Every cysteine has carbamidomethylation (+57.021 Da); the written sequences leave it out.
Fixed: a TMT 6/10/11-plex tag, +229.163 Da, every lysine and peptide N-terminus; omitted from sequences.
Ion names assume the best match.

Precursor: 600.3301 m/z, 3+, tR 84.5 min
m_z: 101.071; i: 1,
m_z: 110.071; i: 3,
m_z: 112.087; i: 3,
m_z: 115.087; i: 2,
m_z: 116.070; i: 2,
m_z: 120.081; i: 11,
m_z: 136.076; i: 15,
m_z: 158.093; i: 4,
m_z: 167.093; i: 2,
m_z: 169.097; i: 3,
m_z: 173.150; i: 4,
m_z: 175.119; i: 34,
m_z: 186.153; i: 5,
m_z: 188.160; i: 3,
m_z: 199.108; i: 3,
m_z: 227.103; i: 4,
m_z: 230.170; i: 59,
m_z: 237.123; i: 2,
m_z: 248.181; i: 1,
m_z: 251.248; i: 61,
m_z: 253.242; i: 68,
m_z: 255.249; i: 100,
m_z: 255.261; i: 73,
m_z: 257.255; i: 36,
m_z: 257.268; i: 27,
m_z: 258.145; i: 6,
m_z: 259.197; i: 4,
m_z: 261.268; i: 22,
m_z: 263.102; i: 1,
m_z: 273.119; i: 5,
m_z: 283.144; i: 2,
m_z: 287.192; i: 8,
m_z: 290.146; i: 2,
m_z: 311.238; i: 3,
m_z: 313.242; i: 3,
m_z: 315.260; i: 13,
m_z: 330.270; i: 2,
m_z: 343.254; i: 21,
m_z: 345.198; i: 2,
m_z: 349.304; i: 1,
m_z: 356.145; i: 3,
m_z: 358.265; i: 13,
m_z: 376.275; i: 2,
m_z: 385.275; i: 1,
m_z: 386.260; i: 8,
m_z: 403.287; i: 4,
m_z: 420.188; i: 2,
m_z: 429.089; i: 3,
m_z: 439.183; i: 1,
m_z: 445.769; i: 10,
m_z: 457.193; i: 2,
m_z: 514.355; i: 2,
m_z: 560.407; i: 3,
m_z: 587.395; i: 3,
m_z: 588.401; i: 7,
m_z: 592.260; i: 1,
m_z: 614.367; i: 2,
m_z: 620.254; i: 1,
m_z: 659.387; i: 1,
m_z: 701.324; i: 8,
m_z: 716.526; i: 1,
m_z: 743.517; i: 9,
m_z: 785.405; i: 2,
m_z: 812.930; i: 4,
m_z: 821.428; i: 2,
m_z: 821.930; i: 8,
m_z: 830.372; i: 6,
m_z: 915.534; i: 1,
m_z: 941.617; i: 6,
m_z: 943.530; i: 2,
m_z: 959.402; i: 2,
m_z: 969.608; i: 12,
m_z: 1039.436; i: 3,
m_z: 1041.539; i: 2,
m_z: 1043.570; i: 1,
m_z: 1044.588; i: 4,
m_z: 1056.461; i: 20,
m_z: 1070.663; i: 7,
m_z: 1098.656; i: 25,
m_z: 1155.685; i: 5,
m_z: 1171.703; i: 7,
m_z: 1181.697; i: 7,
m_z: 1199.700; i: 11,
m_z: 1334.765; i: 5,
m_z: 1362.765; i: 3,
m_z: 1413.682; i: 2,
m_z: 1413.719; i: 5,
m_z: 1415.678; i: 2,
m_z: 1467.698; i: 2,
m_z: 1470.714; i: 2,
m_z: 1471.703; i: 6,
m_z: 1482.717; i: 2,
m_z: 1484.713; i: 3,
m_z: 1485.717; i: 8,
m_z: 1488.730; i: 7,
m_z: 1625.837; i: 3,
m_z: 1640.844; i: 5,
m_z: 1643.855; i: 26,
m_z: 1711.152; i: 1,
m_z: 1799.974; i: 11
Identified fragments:
ion	m/z
y1 +R	175.119
y2 +D	290.146
y5 +TYF	701.324
y6 +E	830.372
y7 +E	959.402
y8 +P	1056.461
y9 +K	1413.719
b1 +G	287.192
b2 +V	386.260
b3 +K	743.517
b5 +PE	969.608
b6 +E	1098.656
b7 +T	1199.700
b8 +Y	1362.765
b10²⁺ +FD	812.930
y1-NH3	158.093
y2-NH3	273.119
y3-NH3	420.188
y8-NH3	1039.436
b7-H2O	1181.697
a1	259.197
a2	358.265
a5	941.617
a6	1070.663
a7	1171.703
a8	1334.765
internal PEE	356.145
internal PEET	457.193
internal PEETY	620.254
R-NH3 immonium	112.087
F immonium	120.081
Y immonium	136.076
tag ion	230.170
Proposed peptide: GVKPEETYFDR
Probability correct: 99%
Calculated mass: 1797.9667 Da
Error: +1.0 ppm
Intensity explained: 34%
Backbone bonds with an ion: 10 of 10
From protein: Hydroxymethylglutaryl-CoA synthase (A0A3Q2EHD3)
Protein positions: 343-353
Species: Cyprinodon variegatus
Neutral mass: 1797.968 Da
Order not fixed by the main ion series: none

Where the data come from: Sampled organism(s): Cyprinodon variegatus. Sample details: run type: fraction series; material: liver; sex: male; TMT mix: 5 ethinyl estradiol 100 ng/L pools and 5 solvent control (DMSO) pools; time: 7 days exposure. The proteins underwent trypsin digestion. MS used: LTQ Orbitrap Elite.